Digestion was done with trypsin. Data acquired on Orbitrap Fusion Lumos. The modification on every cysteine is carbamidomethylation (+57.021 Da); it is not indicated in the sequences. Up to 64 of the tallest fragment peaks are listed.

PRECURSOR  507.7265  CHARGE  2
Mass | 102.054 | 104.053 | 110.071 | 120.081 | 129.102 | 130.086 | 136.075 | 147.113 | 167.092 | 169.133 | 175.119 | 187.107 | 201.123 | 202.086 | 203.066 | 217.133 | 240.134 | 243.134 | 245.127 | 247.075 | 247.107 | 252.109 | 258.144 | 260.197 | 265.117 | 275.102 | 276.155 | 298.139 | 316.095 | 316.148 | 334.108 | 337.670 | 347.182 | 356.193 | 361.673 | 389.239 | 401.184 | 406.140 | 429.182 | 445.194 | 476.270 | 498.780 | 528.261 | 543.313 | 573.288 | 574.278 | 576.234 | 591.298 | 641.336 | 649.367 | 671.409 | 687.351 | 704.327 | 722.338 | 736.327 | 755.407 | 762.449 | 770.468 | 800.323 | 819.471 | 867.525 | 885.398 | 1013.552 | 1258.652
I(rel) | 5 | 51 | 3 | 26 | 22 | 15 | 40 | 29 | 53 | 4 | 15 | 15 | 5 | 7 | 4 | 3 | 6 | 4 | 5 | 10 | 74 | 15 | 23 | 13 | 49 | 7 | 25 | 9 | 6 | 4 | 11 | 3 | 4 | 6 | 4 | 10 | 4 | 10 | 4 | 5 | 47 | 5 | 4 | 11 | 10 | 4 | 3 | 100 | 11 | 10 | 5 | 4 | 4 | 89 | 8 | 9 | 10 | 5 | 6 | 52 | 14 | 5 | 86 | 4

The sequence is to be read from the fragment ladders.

Precursor record: m/z 507.7265 | charge 2+ | neutral mass 1013.438 Da.

With water plus a proton (19.018) as the starting point, the y ladder from the C-terminus reads:
y1 147.113: +128.095 = K
y2 276.155: +129.042 = E
y3 389.239: +113.084 = L/I
y4 476.270: +87.031 = S
y5 591.298: +115.028 = D
y6 722.338: +131.040 = M
y7 885.398: +163.060 = Y
Subtract the last y ion from the whole peptide (MH+): 129.05 = E

The matching peptide is EYMDSLEK; 1013.438 Da is its calculated mass. Note that the steps do not separate L from I.

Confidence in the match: confident
Ions assigned:
| m/z | ion |
|---|---|
| 591.298 | y5+ |
| 722.338 | y6+ |
| 104.053 | imm M |
| 265.117 | a2+ |
| 476.270 | y4+ |
| 136.075 | imm Y |
| 147.113 | y1+ |
| 276.155 | y2+ |
| 258.144 | y2-H2O+ |
| 129.102 | y1-H2O+ |
| 130.086 | y1-NH3+ |
| 334.108 | internal MDS |
| 573.288 | y5-H2O+ |
| 406.140 | b3-H2O+ |
| 247.075 | internal MD |
| 389.239 | y3+ |
| 298.139 | internal DSL-H2O |
| 275.102 | b2-H2O+ |
| 316.095 | internal MDS-H2O |
| 885.398 | y7+ |
| 201.123 | internal SL |
| 102.054 | a1+ |
| 445.194 | internal DSLE |
| 704.327 | y6-H2O+ |
| 316.148 | internal DSL |
| 243.134 | internal LE |
| 203.066 | internal DS |
| 361.673 | y6++ |